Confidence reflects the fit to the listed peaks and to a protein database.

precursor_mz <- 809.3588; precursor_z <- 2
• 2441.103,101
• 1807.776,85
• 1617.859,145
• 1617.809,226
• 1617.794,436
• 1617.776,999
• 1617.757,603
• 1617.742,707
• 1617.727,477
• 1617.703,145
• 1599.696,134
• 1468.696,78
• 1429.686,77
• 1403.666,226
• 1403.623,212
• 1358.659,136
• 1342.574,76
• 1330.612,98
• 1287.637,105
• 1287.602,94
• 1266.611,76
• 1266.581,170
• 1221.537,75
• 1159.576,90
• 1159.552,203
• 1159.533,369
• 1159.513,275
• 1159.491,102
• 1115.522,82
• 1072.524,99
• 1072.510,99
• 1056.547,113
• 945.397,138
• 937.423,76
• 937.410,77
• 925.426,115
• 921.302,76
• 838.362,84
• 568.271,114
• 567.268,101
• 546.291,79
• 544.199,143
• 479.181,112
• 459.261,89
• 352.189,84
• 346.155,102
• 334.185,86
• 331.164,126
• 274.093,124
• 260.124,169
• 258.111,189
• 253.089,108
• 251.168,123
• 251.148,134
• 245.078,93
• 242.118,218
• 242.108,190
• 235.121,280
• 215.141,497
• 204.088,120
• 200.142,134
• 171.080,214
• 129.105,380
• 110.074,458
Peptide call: LHDVNSDGFLDEQE (confidence 60%)
Peak annotations: immonium H 110.07; y2-H2O 258.11; prec 1617.70; b2 251.15; b8 838.36; b12 1342.57

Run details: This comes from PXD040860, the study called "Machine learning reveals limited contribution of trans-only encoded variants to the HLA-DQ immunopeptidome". Sampled organism(s): Homo sapiens. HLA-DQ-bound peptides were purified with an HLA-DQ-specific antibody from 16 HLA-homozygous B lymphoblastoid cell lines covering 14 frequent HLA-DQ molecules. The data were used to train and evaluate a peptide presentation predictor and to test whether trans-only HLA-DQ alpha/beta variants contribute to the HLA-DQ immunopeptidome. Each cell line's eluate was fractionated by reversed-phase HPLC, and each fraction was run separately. Protease treatment was omitted before the peptides were measured. The mass spectrometer was TripleTOF 5600.